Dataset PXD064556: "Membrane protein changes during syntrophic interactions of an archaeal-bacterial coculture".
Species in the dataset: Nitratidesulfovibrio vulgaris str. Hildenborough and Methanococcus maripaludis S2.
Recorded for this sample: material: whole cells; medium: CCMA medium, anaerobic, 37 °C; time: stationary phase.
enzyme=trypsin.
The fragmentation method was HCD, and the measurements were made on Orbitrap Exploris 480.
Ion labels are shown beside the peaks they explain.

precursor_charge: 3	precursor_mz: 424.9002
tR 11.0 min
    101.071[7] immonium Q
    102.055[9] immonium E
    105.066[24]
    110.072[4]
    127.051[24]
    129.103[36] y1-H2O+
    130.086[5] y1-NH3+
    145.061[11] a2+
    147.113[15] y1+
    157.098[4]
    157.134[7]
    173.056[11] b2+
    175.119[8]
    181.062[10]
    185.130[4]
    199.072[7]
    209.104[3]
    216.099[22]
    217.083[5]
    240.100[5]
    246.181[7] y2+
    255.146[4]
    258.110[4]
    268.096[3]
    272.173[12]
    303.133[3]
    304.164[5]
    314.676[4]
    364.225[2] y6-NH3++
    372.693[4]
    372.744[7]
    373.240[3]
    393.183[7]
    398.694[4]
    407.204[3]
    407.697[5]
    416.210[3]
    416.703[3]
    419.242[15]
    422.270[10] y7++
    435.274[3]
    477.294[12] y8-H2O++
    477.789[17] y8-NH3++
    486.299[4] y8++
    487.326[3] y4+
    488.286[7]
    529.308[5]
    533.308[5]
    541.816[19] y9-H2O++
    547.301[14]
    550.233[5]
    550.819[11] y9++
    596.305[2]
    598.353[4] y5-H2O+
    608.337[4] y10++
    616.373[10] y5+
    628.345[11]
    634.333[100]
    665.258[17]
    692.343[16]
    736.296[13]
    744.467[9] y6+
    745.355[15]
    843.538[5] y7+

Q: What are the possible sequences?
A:
- GDEQVKEQIVK | 0.99
Another precursor seems to contribute: SQSQFPR/2 at m/z 425.22, with y1+ (175.119), b2+ (216.099), y2+ (272.173), b3+ (303.133), y3+ (419.242), y4+ (547.301), y5+ (634.333)